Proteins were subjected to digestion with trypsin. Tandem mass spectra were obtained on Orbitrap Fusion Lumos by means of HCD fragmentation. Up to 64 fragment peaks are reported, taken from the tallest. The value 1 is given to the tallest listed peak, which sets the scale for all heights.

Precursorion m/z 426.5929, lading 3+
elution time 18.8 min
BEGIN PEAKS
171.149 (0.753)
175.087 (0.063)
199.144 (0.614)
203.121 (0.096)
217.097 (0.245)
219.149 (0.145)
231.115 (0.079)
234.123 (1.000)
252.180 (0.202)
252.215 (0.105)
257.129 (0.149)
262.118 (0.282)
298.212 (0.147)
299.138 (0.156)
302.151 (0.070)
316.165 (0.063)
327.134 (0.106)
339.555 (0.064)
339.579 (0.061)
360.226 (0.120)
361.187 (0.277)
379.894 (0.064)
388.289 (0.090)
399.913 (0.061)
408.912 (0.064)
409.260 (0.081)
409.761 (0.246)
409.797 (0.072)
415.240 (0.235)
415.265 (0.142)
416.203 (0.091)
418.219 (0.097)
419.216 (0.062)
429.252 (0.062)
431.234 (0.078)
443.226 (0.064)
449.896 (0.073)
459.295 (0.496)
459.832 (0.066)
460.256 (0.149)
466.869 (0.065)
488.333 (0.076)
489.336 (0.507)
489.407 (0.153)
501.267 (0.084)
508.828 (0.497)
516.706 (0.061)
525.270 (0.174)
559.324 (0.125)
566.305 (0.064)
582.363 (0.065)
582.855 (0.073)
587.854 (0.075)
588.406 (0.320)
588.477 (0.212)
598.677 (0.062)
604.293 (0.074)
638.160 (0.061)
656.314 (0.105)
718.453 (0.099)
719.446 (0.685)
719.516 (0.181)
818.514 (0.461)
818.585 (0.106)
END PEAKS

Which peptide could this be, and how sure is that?
NFVVVMVTK(+8)PK(+8) (0.99)

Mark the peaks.
y2 at 252.18 | y3 at 388.29 | y4 at 489.34 | y5 at 588.41 | y6 at 719.45 | y6 2+ at 360.23 | y7 at 818.51 | y7 2+ at 409.76 | y8 2+ at 459.30 | y9 2+ at 508.83 | y9 3+ at 339.56 | y10 2+ at 582.36 | b2 at 262.12 | b3 at 361.19 | b4 at 460.26 | b5 at 559.32 | b4-NH3 at 443.23 | a2 at 234.12 | int(VV-CO) at 171.15 | int(VV) at 199.14 | int(VM-CO) at 203.12 | int(VM) at 231.12 | int(VVV) at 298.21 | int(VVVM) at 429.25 | int(VMVT) at 431.23